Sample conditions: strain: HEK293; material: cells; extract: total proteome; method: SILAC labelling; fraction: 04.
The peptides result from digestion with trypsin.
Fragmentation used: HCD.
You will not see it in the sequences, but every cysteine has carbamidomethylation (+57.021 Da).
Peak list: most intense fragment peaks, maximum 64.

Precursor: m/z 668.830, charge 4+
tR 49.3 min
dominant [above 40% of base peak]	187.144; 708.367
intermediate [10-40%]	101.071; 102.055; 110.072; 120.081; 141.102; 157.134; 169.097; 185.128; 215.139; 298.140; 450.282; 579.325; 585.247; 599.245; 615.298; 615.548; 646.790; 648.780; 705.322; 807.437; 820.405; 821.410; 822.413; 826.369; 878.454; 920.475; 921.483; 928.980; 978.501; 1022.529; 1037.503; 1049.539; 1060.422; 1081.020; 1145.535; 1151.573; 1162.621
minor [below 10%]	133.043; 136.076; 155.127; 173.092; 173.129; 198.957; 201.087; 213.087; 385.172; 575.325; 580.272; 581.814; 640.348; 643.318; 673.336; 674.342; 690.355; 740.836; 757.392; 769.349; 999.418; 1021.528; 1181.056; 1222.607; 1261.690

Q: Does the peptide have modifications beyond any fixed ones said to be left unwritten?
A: No reportable modification.

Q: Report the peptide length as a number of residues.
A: Its length is 24 residues.

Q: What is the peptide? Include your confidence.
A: TLPAESGCTIEDHVIAGNVEEFRK (0.99)

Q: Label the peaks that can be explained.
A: 102.055 = immonium E, 110.072 = immonium H, 120.081 = immonium F, 133.043 = immonium C(cam), 141.102 = int(PA-CO), 157.134 = int(IA-CO), 169.097 = int(PA), 173.092 = int(AE-CO), 185.128 = int(IA), 187.144 = a2, 201.087 = int(AE), 215.139 = b2, 298.140 = int(PAE), 385.172 = int(PAES), 450.282 = y3, 579.325 = y4, 581.814 = y10^2, 615.298 = y22^4, 615.548 = y22^4 13C, 690.355 = y5-H2O, 708.367 = y5, 757.392 = y13^2, 807.437 = y6, 878.454 = y15^2, 921.483 = y7, 928.980 = y16^2, 978.501 = y8, 1037.503 = y18^2, 1049.539 = y9, 1081.020 = y19^2, 1145.535 = y20^2, 1162.621 = y10, 1181.056 = y21^2, 1261.690 = y11